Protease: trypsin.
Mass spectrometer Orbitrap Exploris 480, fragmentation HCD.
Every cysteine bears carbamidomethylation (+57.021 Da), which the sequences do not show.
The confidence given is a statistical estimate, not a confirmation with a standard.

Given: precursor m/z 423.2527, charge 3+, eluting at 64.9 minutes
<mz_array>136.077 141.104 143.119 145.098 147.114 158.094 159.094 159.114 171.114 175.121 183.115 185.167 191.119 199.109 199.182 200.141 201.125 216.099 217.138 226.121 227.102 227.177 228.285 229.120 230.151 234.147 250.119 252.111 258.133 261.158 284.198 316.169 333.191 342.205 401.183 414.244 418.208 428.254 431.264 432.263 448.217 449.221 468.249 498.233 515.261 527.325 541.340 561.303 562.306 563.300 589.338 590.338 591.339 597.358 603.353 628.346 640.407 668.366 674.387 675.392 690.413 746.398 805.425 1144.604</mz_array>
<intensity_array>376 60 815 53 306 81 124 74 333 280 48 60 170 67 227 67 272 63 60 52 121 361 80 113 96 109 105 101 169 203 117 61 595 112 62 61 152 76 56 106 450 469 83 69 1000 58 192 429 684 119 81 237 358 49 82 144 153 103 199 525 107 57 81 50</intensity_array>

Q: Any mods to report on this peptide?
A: No modification to report.

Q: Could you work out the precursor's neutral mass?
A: Result 1266.736 Da; calc: (m/z − 1.00728) × 3.

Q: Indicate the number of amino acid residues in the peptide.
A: 11 amino acid residues.

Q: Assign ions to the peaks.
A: b3-H2O^2 = 141.104 | y1-NH3 = 158.094 | y1 = 175.121 | b2-NH3 = 183.115 | b2 = 200.141 | y4^2 = 258.133 | internal VEI = 342.205 | y3-NH3 = 401.183 | y3 = 418.208 | b4 = 428.254 | y4-NH3 = 498.233 | y4 = 515.261 | b5 = 541.340 | y10-NH3^2 = 590.338 | y5 = 628.346 | b6 = 640.407

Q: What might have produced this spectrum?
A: AKVEIVLPNER (99%)

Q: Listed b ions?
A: b2, b4, b5 and b6.

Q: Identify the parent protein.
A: Apolipophorins (A0A8R2AHC4), residues 1535 to 1545; it is shared, with other genes numbering 2.

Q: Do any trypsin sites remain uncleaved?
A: Count: 1. Location: after K2.

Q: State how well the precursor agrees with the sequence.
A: The computed m/z is 423.2505; the error is therefore +5.3 ppm.